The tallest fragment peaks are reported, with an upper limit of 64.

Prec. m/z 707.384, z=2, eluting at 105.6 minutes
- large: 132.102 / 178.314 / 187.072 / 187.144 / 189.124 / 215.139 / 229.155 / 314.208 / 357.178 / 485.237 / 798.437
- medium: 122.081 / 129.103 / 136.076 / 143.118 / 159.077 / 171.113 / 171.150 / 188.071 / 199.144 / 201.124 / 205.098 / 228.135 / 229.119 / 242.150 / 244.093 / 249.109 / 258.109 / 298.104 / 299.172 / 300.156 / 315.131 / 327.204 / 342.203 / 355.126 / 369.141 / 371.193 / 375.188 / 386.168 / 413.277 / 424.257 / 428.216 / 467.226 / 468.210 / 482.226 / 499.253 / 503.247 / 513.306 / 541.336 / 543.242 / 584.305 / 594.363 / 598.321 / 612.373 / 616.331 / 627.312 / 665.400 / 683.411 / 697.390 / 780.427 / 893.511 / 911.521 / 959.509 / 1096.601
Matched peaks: 132.102 = y1, 189.124 = y2, 375.188 = y4, 503.247 = y5, 616.331 = y6, 215.139 = b2, 314.208 = b3, 413.277 = b4, 541.336 = b5, 612.373 = b6, 683.411 = b7, 798.437 = b8, 911.521 = b9, 1096.601 = b11, 171.113 = y2-H2O, 300.156 = y3-H2O, 357.178 = y4-H2O, 485.237 = y5-H2O, 598.321 = y6-H2O, 594.363 = b6-H2O, 665.400 = b7-H2O, 780.427 = b8-H2O, 893.511 = b9-H2O, 187.144 = a2, 159.077 = internal-AD-CO, 171.150 = internal-VV-CO, 187.072 = internal-AD, 199.144 = internal-VV, 201.124 = internal-DL-CO, 228.135 = internal-VQ, 229.119 = internal-DL, 242.150 = internal-LQ, 244.093 = internal-GEG, 258.109 = internal-AAD, 299.172 = internal-VQA, 315.131 = internal-QGE, 327.204 = internal-VVQ, 371.193 = internal-AADL, 386.168 = internal-QAAD, 428.216 = internal-ADLQ
Leading candidate: TLVVQAADLQGEGL
Confidence: 99%
Mods: none | Calculated mass: 1412.7511 Da | Intensity explained: 75% | Bond coverage: 12 of 13 | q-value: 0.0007 | Protein match: Cadherin-1 (CDH1, P12830) | Taxon: Homo sapiens | Neutral mass: 1412.753 Da | Residues whose order the peaks leave open: T1-L2

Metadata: Sample origin: Homo sapiens. The sample: method: Orbitrap Fusion Lumos, chymotrypsin digest, EThcD. Cleaved with chymotrypsin. Which fragmentation method? HCD.